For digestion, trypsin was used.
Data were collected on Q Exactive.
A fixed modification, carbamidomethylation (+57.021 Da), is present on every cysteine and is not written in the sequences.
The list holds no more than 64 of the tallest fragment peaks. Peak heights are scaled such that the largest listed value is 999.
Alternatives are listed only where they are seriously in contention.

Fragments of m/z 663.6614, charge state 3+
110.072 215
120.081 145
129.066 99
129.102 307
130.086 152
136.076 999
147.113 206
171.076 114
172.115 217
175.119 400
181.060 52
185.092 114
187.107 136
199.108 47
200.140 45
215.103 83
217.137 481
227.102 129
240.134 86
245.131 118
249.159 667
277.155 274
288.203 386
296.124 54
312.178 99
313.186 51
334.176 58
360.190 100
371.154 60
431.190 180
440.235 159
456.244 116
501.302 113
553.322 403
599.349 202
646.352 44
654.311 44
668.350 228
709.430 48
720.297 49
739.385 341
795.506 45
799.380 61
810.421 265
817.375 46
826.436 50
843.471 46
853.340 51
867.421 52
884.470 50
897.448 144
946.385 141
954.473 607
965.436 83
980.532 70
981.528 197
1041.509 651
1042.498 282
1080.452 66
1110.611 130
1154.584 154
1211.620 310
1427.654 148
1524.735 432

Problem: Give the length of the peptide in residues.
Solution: It has 19 residues.

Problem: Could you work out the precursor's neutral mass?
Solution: (m/z − 1.00728) × 3 = 1987.962 Da.

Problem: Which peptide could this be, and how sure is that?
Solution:
  LYTSPSEGLSGSAADIQHR | 99%

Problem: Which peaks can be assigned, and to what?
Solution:
- immonium H, 110.072
- immonium Y, 136.076
- y1, 175.119
- int(SP), 185.092
- a2, 249.159
- b2, 277.155
- y2, 312.178
- b3-H2O, 360.190
- int(PSEG), 371.154
- y3, 440.235
- y4, 553.322
- y5, 668.350
- y6, 739.385
- y7, 810.421
- b8-H2O, 817.375
- y8, 897.448
- y9, 954.473
- y10, 1041.509
- y11, 1154.584
- y12, 1211.620
- y15, 1524.735